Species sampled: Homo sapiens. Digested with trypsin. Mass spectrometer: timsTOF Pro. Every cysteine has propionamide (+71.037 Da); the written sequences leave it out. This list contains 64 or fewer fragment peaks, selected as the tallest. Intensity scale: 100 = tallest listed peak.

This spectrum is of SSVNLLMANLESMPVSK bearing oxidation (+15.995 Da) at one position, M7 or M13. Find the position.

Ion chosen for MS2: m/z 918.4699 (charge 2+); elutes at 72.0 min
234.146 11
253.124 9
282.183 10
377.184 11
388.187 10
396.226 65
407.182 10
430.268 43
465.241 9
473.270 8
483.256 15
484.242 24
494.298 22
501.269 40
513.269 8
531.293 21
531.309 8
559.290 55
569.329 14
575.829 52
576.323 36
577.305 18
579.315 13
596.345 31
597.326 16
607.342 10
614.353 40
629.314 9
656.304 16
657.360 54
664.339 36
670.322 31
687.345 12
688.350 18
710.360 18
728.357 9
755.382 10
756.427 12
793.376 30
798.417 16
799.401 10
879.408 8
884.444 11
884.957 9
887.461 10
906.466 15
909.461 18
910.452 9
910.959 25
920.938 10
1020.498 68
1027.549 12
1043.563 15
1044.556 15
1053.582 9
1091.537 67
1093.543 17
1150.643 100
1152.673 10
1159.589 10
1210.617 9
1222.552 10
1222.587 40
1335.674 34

The modification is assigned to M13: SSVNLLMANLESM(ox)PVSK. What is seen for y6 at 664.339, y7 at 793.376 and y10 at 1091.537 fits M13 and does not fit M7.

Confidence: almost certain
Fragment ions: 234.146 y2 | 388.187 b4 | 430.268 y4 | 483.256 b5-18 | 484.242 b5-17 | 501.269 b5 | 559.290 y5-18 | 577.305 y5 | 596.345 b6-18 | 597.326 b6-17 | 614.353 b6 | 664.339 y6 | 793.376 y7 | 798.417 b8-18 | 799.401 b8-17 | 906.466 y8 | 909.461 parent-18^2 | 1027.549 y10-64 | 1043.563 b10 | 1091.537 y10 | 1222.587 y11 | 1335.674 y12